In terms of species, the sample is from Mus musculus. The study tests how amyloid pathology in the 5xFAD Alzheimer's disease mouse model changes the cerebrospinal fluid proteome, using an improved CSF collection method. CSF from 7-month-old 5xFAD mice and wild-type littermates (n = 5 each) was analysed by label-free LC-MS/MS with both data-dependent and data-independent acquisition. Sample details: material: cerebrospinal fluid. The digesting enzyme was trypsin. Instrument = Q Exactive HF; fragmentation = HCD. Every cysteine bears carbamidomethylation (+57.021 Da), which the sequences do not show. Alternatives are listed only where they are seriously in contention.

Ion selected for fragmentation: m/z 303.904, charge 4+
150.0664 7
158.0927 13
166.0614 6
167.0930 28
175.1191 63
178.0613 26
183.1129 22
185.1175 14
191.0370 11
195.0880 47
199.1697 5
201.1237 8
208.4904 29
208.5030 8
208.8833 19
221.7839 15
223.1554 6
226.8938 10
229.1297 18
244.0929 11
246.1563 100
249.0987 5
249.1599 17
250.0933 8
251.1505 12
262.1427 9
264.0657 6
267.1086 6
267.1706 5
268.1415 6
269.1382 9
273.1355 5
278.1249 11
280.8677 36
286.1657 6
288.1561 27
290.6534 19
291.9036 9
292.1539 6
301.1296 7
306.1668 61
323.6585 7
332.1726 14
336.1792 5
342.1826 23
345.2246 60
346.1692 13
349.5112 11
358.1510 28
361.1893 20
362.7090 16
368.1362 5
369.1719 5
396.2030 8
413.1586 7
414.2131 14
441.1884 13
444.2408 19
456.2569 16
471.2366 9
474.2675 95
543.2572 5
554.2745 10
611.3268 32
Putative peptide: MGHYLHEVAR
Match confidence: 99%
Could also be: n/a
Backbone bonds with an ion: 9 of 9
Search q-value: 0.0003
Protein match: Albumin (Alb, P07724)
Peptide ends: one end was not made by the enzyme
Order taken from the database: none
Labelled peaks:
158.0927: y1-NH3
167.0930: GH-CO internal
175.1191: y1
195.0880: GH internal
223.1554: LH-CO internal
229.1297: y2-NH3
246.1563: y2
249.0987: HE-H2O internal
251.1505: LH internal
267.1086: HE internal
273.1355: HY-CO internal
301.1296: HY internal
306.1668: y5++
342.1826: y8+++
345.2246: y3
358.1510: GHY internal
361.1893: y9+++
362.7090: y6++
414.2131: HYL internal
444.2408: y7++
456.2569: y4-H2O
471.2366: GHYL internal
474.2675: y4
543.2572: YLHE internal
611.3268: y5